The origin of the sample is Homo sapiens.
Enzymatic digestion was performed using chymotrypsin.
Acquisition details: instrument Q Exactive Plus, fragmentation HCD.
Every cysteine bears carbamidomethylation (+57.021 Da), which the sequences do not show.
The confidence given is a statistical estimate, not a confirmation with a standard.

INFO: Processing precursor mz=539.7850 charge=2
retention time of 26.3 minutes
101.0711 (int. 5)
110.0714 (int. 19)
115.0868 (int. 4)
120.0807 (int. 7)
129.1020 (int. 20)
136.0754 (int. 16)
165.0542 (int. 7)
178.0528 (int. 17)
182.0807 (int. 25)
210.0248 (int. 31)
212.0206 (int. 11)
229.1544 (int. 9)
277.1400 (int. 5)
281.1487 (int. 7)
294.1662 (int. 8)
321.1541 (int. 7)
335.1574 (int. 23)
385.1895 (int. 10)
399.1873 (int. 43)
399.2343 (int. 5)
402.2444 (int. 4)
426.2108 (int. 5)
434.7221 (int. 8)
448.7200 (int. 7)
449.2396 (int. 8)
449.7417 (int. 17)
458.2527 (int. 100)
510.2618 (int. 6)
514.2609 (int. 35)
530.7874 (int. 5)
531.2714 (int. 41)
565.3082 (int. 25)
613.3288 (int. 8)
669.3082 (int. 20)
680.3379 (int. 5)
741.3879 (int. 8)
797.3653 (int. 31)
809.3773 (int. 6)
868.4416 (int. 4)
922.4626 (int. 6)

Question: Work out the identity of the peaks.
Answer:
182.0807 y(1)
565.3082 y(4)
680.3379 y(5)
809.3773 y(6)
922.4626 y(7)
399.2343 b(3)
514.2609 b(4)
613.3288 b(5)
741.3879 b(6)
321.1541 y(2)-NH3
531.2714 precursor-NH3^2
101.0711 imm. Q
136.0754 imm. Y

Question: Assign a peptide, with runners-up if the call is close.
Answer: RLEDVQRY (0.99)